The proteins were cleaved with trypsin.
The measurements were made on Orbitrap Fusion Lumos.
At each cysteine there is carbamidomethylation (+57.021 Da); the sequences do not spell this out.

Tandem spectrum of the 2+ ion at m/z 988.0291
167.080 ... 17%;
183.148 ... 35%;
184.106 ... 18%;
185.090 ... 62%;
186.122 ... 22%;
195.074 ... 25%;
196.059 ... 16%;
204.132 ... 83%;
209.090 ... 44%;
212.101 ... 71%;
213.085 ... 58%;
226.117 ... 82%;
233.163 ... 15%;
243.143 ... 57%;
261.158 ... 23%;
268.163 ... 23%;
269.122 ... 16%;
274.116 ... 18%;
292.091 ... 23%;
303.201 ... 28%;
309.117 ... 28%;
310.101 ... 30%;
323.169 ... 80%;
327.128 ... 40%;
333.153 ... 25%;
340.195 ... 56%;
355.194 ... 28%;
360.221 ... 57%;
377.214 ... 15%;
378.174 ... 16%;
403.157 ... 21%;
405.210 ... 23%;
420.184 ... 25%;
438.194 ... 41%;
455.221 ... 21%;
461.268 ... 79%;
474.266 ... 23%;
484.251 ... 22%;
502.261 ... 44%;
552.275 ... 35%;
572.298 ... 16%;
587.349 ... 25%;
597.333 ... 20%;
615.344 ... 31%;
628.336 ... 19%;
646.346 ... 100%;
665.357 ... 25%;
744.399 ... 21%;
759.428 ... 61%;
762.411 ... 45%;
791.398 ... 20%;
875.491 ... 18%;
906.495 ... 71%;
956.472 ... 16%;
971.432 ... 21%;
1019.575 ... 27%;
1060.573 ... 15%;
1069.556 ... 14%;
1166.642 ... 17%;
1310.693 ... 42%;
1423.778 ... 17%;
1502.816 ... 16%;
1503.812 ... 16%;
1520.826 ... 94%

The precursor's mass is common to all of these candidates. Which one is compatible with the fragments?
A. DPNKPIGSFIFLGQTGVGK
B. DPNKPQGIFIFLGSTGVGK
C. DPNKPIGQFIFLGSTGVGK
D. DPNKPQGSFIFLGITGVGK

Option: A; peptide: DPNKPIGSFIFLGQTGVGK.

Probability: 0.99
Assignments:
int. PN-CO	184.11
a2	185.09
y2-H2O	186.12
b2-H2O	195.07
y2	204.13
int. PN	212.10
b2	213.09
int. FI-CO	233.16
int. NK	243.14
int. FI	261.16
int. PIG	268.16
y3	303.20
b3-H2O	309.12
b3-NH3	310.10
b3	327.13
int. PNK	340.20
int. PIGS	355.19
y4	360.22
int. IGSF	405.21
b4-NH3	438.19
b4	455.22
y5	461.27
int. PIGSF	502.26
b5	552.28
y6-NH3	572.30
int. PIGSFI	615.34
y7-H2O	628.34
y7	646.35
b6	665.36
y8	759.43
b8-H2O	791.40
y9	906.50
b9	956.47
y10	1019.58
b10	1069.56
y11	1166.64
y13	1310.69
y14	1423.78
y15-H2O	1502.82
y15-NH3	1503.81
y15	1520.83